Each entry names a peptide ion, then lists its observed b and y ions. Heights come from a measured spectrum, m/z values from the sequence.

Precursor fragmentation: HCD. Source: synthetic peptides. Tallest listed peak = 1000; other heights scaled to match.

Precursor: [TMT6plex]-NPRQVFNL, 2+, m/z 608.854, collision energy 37
132.102  70 [y_1]
246.145  260 [y_2]
344.213  1000 [b_1]
363.216  310 [b_4++]
393.213  60 [y_3]
412.751  310 [b_5++]
441.266  40 [b_2]
486.285  480 [b_6++]
543.306  870 [b_7++]
597.367  130 [b_3]
620.340  10 [y_5]
776.441  10 [y_6]
824.494  80 [b_5]
873.494  430 [y_7]
971.562  80 [b_6]
1085.605  20 [b_7]

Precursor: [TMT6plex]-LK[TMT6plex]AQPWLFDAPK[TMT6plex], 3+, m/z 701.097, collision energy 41
237.168  40 [y_2++]
343.254  80 [b_1]
350.760  130 [b_2++]
376.276  310 [y_1]
386.278  210 [b_3++]
450.308  1000 [b_4++]
473.328  730 [y_2]
498.834  140 [b_5++]
544.366  450 [y_3]
591.874  220 [b_6++]
648.416  60 [b_7++]
659.393  120 [y_4]
700.512  120 [b_2]
771.549  110 [b_3]
779.463  50 [b_9++]
806.461  150 [y_5]
899.608  210 [b_4]
919.545  70 [y_6]
1105.624  10 [y_7]
1182.740  20 [b_6]
1202.677  40 [y_8]
1401.773  10 [y_10]
1557.919  10 [b_9]

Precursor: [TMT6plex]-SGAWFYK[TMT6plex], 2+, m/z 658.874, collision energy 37
317.202  340 [b_1]
374.224  380 [b_2]
376.276  830 [y_1]
445.261  1000 [b_3]
539.339  830 [y_2]
631.340  960 [b_4]
686.407  740 [y_3]
778.409  730 [b_5]
872.487  370 [y_4]
941.472  240 [b_6]
943.524  110 [y_5]
1000.545  230 [y_6]

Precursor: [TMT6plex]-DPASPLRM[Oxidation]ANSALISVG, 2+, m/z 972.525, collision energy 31
175.108  40 [y_2]
262.140  40 [y_3]
345.197  1000 [b_1]
375.224  20 [y_4]
442.250  10 [b_2]
513.287  60 [b_3]
557.300  10 [b_8++]
592.818  10 [b_9++]
600.319  80 [b_4]
649.840  20 [b_10++]
693.356  30 [b_11++]
697.372  70 [b_5]
728.874  200 [b_12++]
785.416  530 [b_13++]
810.456  320 [b_6]
841.958  440 [b_14++]
885.474  330 [b_15++]
935.009  110 [b_16++]
966.557  10 [b_7]
1344.730  20 [y_13]
1456.742  10 [b_12]
1569.826  20 [b_13]
1599.852  80 [y_16]

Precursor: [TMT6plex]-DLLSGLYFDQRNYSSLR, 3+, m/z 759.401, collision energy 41
175.119  790 [y_1]
288.203  70 [y_2]
345.197  720 [b_1]
375.235  100 [y_3]
448.241  50 [y_7++]
458.281  560 [b_2]
462.267  200 [y_4]
512.270  1000 [y_8++]
571.365  490 [b_3]
625.330  120 [y_5]
658.397  240 [b_4]
715.419  710 [b_5]
724.849  30 [y_11++]
739.373  250 [y_6]
809.902  40 [y_13++]
826.436  30 [b_12++]
828.503  370 [b_6]
853.418  50 [y_14++]
909.960  60 [y_15++]
966.502  100 [y_16++]
991.566  100 [b_7]
994.999  20 [b_15++]
1023.533  30 [y_8]
1253.661  90 [b_9]

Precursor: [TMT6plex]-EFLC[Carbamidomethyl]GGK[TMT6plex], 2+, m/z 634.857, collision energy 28
325.678  30 [y_4++]
359.213  1000 [b_1]
376.276  120 [y_1]
433.297  160 [y_2]
490.319  550 [y_3]
506.281  580 [b_2]
619.365  620 [b_3]
650.349  920 [y_4]
763.433  420 [y_5]
779.396  260 [b_4]
836.417  40 [b_5]
893.439  50 [b_6]
910.502  530 [y_6]

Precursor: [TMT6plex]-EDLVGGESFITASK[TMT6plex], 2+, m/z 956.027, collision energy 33
359.213  240 [b_1]
376.276  290 [y_1]
463.308  410 [y_2]
474.240  1000 [b_2]
534.345  300 [y_3]
587.324  640 [b_3]
635.393  490 [y_4]
686.392  670 [b_4]
743.414  180 [b_5]
748.477  180 [y_5]
800.435  80 [b_6]
895.545  100 [y_6]
929.478  230 [b_7]
982.577  200 [y_7]
1016.510  110 [b_8]
1111.620  50 [y_8]
1163.578  120 [b_9]
1168.641  100 [y_9]
1225.663  360 [y_10]
1276.662  110 [b_10]
1324.731  110 [y_11]
1377.710  50 [b_11]
1437.815  110 [y_12]
1448.747  30 [b_12]
1535.779  30 [b_13]
1552.842  40 [y_13]

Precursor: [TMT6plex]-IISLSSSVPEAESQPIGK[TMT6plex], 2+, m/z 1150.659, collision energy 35
343.254  460 [b_1]
376.276  190 [y_1]
433.297  410 [y_2]
456.338  310 [b_2]
543.370  330 [b_3]
546.381  20 [y_3]
642.854  10 [y_10++]
643.434  1000 [y_4]
656.454  210 [b_4]
743.486  220 [b_5]
771.493  60 [y_5]
830.518  160 [b_6]
858.525  190 [y_6]
917.551  400 [b_7]
987.567  90 [y_7]
1016.619  350 [b_8]
1058.604  110 [y_8]
1187.647  30 [y_9]
1242.714  60 [b_10]
1284.700  770 [y_10]
1313.751  30 [b_11]
1383.768  70 [y_11]
1442.794  40 [b_12]
1470.800  60 [y_12]
1529.826  30 [b_13]
1557.832  50 [y_13]
1644.864  80 [y_14]
1657.885  50 [b_14]
1757.948  30 [y_15]
1844.980  50 [y_16]
1868.021  10 [b_16]
1958.064  30 [y_17]

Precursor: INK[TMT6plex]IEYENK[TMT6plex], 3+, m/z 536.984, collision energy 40
228.134  220 [b_2]
293.200  580 [b_3++]
376.276  770 [y_1]
490.319  830 [y_2]
585.392  1000 [b_3]
619.361  540 [y_3]
691.408  110 [y_7++]
698.476  80 [b_4]
748.430  80 [y_8++]
782.425  830 [y_4]
827.519  110 [b_5]
911.467  300 [y_5]

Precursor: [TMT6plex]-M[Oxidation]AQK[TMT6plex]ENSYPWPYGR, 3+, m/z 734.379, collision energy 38
175.119  560 [y_1]
232.140  180 [y_2]
377.206  100 [b_1]
388.198  30 [y_6++]
395.204  110 [y_3]
448.243  30 [b_2]
467.283  40 [b_4++]
492.257  880 [y_4]
588.826  70 [b_6++]
632.342  220 [b_7++]
678.336  160 [y_5]
713.874  290 [b_8++]
775.389  1000 [y_6]
813.417  110 [y_11++]
877.447  110 [y_12++]
912.965  460 [y_13++]
938.452  190 [y_7]
1025.484  180 [y_8]
1139.527  190 [y_9]
1268.569  90 [y_10]

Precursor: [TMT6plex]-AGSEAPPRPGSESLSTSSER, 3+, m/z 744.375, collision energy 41
175.119  800 [y_1]
301.207  180 [b_1]
304.162  80 [y_2]
358.229  120 [b_2]
391.194  50 [y_3]
445.261  160 [b_3]
478.226  70 [y_4]
498.277  220 [b_8++]
574.303  1000 [b_4]
575.314  180 [b_10++]
579.273  50 [y_5]
618.789  70 [y_12++]
645.341  900 [b_5]
666.305  120 [y_6]
683.352  150 [b_12++]
696.839  30 [y_13++]
726.868  240 [b_13++]
742.393  60 [b_6]
745.366  60 [y_14++]
779.389  100 [y_7]
783.410  160 [b_14++]
793.892  250 [y_15++]
826.926  90 [b_15++]
829.411  400 [y_16++]
866.421  180 [y_8]
877.450  60 [b_16++]
920.966  50 [b_17++]
937.448  30 [y_18++]
964.482  60 [b_18++]
965.959  80 [y_19++]
1029.003  180 [b_19++]
1139.517  70 [y_11]
1236.570  500 [y_12]

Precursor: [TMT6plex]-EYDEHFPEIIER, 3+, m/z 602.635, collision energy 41
175.119  350 [y_1]
304.162  40 [y_2]
359.213  150 [b_1]
378.716  40 [y_6++]
417.246  60 [y_3]
452.206  140 [b_5++]
522.276  90 [b_2]
525.740  10 [b_6++]
530.330  240 [y_4]
637.303  1000 [b_3]
638.788  10 [b_8++]
659.372  160 [y_5]
756.425  770 [y_6]
766.346  990 [b_4]
903.493  110 [y_7]

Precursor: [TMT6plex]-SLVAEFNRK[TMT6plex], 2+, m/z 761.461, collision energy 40
317.202  570 [b_1]
376.276  1000 [y_1]
397.248  70 [y_4++]
430.286  490 [b_2]
529.355  360 [b_3]
532.377  40 [y_2]
600.392  190 [b_4]
603.364  50 [y_8++]
729.434  350 [b_5]
793.488  230 [y_4]
876.503  100 [b_6]
922.531  110 [y_5]
990.546  120 [b_7]
993.568  280 [y_6]
1092.636  190 [y_7]
1146.647  110 [b_8]
1205.720  130 [y_8]

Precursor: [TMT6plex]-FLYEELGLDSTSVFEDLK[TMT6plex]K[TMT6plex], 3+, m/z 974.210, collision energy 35
367.270  111 [y_2++]
376.276  611 [y_1]
377.239  667 [b_1]
423.812  889 [y_3++]
481.326  222 [y_4++]
490.323  667 [b_2]
545.847  111 [y_5++]
619.381  278 [y_6++]
653.386  389 [b_3]
668.916  111 [y_7++]
712.432  167 [y_8++]
733.534  222 [y_2]
762.956  56 [y_9++]
782.429  556 [b_4]
806.472  556 [y_10++]
846.618  389 [y_3]
863.985  167 [y_11++]
911.471  1000 [b_5]
920.527  111 [y_12++]
949.038  278 [y_13++]
961.645  278 [y_4]
1005.580  222 [y_14++]
1024.555  611 [b_6]
1070.101  167 [y_15++]
1081.577  667 [b_7]
1090.687  278 [y_5]
1134.622  111 [y_16++]
1194.661  278 [b_8]
1216.154  222 [y_17++]
1237.756  667 [y_6]
1272.696  111 [y_18++]
1273.177  222 [b_18++]
1309.688  444 [b_9]
1336.824  111 [y_7]
1396.720  56 [b_10]
1423.856  222 [y_8]
1497.767  56 [b_11]
1524.904  56 [y_9]
1584.799  56 [b_12]
1611.936  111 [y_10]
1726.963  111 [y_11]
1897.068  111 [y_13]